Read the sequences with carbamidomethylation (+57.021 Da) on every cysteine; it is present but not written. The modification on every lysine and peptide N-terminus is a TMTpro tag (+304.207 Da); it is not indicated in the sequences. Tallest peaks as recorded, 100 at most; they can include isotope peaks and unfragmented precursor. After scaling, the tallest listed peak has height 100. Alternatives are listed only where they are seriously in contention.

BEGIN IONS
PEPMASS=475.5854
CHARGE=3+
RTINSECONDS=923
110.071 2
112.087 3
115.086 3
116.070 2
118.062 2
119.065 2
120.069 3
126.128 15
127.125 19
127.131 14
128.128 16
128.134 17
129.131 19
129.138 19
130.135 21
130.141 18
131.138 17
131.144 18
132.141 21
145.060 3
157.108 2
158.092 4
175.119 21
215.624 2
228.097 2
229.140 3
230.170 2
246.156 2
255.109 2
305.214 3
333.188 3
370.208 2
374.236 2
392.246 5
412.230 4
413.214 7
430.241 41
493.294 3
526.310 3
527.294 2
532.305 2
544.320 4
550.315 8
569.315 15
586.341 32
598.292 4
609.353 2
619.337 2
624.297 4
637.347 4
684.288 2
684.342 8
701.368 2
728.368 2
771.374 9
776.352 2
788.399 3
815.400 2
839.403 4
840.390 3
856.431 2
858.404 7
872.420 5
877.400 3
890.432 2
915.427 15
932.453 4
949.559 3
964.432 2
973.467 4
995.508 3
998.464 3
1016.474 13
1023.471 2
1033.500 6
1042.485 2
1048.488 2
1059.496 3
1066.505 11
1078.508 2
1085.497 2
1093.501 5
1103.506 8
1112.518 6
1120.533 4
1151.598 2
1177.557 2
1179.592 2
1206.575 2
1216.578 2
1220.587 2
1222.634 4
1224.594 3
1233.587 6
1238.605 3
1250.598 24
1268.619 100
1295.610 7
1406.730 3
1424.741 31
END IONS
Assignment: STGSSDRPSAR - almost certain
Intensity explained: 64%
Bonds covered: 10 of 10
From protein: ADP-ribosylation factor GTPase-activating protein 3 (Arfgap3, Q9D8S3)
Order not shown by the fragments: none
Assigned peaks: y4 = 430.24 | y5 = 586.34 | precursor = 1424.74 | y1 = 175.12 | reporter ion = 132.14 | reporter ion = 130.14 | reporter ion = 129.13 | reporter ion = 129.14 | reporter ion = 127.13 | reporter ion = 130.14 | reporter ion = 131.14 | reporter ion = 128.13 | reporter ion = 131.14 | reporter ion = 128.13 | y5-17 = 569.32 | reporter ion = 126.13 | y9-17 = 915.43 | reporter ion = 127.13 | y10-17 = 1016.47 | y7-17 = 771.37 | b3 = 550.32 | y6-17 = 684.34 | y4-17 = 413.21 | y8-17 = 858.40 | y10 = 1033.50 | b1 = 392.25 | y9 = 932.45 | b4 = 637.35 | y4-18 = 412.23 | y1-17 = 158.09 | b6 = 839.40 | y3 = 333.19 | imm. R-17 = 112.09 | int. GS = 145.06 | b2 = 493.29 | y7 = 788.40 | whole tag = 305.21 | b7 = 995.51 | y4^2 = 215.62 | y2 = 246.16 | b4-18 = 619.34 | b3-18 = 532.31 | b9 = 1179.59 | a9 = 1151.60 | y1-18 = 157.11 | a4 = 609.35 | y6 = 701.37

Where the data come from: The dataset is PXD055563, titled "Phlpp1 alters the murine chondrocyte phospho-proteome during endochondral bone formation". organism=Mus musculus. Sample conditions: material: chondrocytes; extract: total protein (unenriched); fraction: 03. The peptides result from digestion with trypsin. What were the spectra measured on? Orbitrap Fusion Lumos.